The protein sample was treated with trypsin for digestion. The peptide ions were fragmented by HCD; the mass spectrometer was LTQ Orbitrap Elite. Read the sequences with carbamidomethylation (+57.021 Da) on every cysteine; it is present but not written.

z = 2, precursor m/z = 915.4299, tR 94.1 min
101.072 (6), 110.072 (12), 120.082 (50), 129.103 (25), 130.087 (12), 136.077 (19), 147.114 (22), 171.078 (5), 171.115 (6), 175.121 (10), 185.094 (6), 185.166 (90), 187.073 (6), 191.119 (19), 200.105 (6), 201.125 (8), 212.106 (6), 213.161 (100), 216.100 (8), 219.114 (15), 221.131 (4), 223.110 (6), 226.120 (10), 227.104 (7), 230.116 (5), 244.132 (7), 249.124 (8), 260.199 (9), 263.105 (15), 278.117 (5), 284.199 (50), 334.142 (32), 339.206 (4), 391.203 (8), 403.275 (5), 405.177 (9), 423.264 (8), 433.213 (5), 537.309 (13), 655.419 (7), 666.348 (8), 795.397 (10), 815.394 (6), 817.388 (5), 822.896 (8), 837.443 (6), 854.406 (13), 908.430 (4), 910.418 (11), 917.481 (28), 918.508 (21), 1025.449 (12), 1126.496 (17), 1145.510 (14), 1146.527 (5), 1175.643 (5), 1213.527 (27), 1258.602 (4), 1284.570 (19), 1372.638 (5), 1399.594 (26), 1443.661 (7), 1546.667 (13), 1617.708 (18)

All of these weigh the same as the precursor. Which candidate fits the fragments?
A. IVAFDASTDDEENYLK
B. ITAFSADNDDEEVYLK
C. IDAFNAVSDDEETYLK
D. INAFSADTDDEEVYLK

A. Number of matched b and y ions: 16 for A, 3 for B, 3 for C and 3 for D.

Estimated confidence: 99%
Interpreted peaks:
147.114  y(1)
260.199  y(2)
423.264  y(3)
537.309  y(4)
666.348  y(5)
795.397  y(6)
910.418  y(7)
1025.449  y(8)
1126.496  y(9)
1213.527  y(10)
1284.570  y(11)
1399.594  y(12)
1546.667  y(13)
1617.708  y(14)
213.161  b(2)
284.199  b(3)
129.103  y(1)-H2O
130.087  y(1)-NH3
185.166  a(2)
171.115  VA internal
187.073  DA internal
191.119  AF-CO internal
219.114  AF internal
263.105  FD internal
278.117  NY internal
334.142  AFD internal
391.203  NYL internal
405.177  AFDA internal
433.213  VAFD internal
120.082  imm F
136.077  imm Y